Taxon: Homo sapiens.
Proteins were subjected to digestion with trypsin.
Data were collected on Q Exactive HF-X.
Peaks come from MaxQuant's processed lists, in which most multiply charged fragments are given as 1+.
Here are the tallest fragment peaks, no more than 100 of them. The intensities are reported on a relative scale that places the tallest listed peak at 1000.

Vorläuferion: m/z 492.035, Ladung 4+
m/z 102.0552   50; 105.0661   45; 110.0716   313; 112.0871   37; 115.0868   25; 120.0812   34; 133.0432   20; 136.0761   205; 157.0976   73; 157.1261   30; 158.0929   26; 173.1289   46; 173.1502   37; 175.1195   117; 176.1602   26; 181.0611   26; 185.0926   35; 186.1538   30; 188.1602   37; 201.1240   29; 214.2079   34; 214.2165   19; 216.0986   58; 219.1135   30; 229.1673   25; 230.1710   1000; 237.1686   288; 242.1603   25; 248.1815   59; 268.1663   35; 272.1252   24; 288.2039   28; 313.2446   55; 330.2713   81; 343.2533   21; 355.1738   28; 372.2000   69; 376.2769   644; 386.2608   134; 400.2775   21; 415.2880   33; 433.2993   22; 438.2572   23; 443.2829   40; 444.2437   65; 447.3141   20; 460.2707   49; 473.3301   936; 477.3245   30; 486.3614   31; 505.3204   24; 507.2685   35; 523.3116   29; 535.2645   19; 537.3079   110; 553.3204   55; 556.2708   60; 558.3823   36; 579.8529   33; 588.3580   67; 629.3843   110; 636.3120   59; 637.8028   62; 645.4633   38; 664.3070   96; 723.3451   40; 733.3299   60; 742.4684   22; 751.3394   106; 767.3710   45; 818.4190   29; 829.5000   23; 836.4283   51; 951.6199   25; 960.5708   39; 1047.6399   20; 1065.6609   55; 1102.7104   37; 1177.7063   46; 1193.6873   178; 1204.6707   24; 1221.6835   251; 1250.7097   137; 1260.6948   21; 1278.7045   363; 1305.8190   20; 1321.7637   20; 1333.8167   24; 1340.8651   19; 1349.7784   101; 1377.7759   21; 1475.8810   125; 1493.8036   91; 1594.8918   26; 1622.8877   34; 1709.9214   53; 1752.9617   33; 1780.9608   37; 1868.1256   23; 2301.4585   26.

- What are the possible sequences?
  SQRYESLK[TMT6plex]GVDPK[TMT6plex]
P(correct): 0.99

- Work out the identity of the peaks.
  - 376.2769: y1
- 473.3301: y2
- 237.1686: y2(2+)
- 588.3580: y3
- 216.0986: b2
- 372.2000: b3
- 535.2645: b4
- 664.3070: b5
- 751.3394: b6
- 1221.6835: b8
- 1278.7045: b9
- 1377.7759: b10
- 355.1738: b3-17
- 733.3299: b6-18
- 1260.6948: b9-18
- 507.2685: a4
- 636.3120: a5
- 723.3451: a6
- 1193.6873: a8
- 1250.7097: a9
- 1349.7784: a10
- 272.1252: int GVD
- 558.3823: int SLK[TMT6plex]
- 629.3843: int K[TMT6plex]GVD
- 102.0552: E immonium
- 112.0871: R-17 immonium
- 136.0761: Y immonium
- 230.1710: intact tag

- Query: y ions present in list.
  y1, y2 and y3.

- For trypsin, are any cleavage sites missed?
  Yes, 2: after R3 and K8.